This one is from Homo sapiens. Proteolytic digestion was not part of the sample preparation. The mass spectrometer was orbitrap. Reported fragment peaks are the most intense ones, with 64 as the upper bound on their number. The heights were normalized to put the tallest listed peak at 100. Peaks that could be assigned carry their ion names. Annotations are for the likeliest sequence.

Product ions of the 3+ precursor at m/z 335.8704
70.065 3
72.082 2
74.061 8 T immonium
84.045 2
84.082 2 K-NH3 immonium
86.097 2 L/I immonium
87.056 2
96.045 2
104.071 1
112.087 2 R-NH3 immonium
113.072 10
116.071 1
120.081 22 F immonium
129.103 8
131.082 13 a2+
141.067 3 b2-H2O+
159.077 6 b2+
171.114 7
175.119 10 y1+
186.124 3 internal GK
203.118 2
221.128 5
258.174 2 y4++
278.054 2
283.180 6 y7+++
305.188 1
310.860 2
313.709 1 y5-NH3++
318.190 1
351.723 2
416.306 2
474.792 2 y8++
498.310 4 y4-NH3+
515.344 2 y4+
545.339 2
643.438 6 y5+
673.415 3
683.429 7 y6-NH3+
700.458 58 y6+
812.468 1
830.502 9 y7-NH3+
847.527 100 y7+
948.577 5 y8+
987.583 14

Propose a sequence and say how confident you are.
{"GTFGKALRR": "99%"}